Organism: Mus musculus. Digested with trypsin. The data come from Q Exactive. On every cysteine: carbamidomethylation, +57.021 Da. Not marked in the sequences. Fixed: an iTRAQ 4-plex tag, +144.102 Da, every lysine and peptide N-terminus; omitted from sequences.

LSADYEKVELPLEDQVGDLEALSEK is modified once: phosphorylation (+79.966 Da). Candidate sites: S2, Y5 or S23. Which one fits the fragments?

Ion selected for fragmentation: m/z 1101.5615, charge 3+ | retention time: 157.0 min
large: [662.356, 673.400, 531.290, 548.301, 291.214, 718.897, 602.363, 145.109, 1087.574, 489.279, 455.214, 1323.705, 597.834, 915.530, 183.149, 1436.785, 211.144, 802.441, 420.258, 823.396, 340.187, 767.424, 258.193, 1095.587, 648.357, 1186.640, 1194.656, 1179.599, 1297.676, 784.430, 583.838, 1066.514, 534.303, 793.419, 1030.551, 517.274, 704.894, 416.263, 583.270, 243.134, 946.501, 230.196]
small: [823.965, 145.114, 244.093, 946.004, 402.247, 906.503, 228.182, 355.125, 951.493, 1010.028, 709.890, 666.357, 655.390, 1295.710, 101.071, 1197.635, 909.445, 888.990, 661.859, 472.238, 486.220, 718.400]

Checked against b(7) 2+ at 548.301, b(9) 2+ at 662.356 and b(10) 2+ at 718.897: S23 fits, no fit for Y5. The ions b(4) at 531.290, b(7) 2+ at 548.301 and b(9) 2+ at 662.356 fit S23 and not S2. The location is S23: LSADYEKVELPLEDQVGDLEALS[Phospho]EK.

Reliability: 0.99
Peak assignments:
y(1)	291.21
y(2)	420.26
b(1)	258.19
b(3)	416.26
b(4)	531.29
b(6)	823.40
b(7)	1095.59
b(7) 2+	548.30
b(8)	1194.66
b(8) 2+	597.83
b(9)	1323.71
b(9) 2+	662.36
b(10)	1436.79
b(10) 2+	718.90
b(11) 2+	767.42
b(12) 2+	823.97
b(14) 2+	946.00
b(15) 2+	1010.03
y(2)-H2O	402.25
y(3)-H3PO4	489.28
y(4)-H3PO4	602.36
y(5)-H3PO4	673.40
y(6)-H3PO4	802.44
y(7)-H3PO4	915.53
y(8)-H3PO4	1030.55
y(9)-H3PO4	1087.57
y(10)-H3PO4	1186.64
b(10)-H2O 2+	709.89
a(1)	230.20
a(9)	1295.71
int(LP-CO)	183.15
int(LP)	211.14
int(EL)	243.13
int(DQ)	244.09
int(ELP)	340.19
int(PLED)	455.21
int(LEDQ)	486.22
int(PLEDQ)	583.27
immonium Q	101.07
cleaved tag	145.11
b(14) 2+ isotope	946.50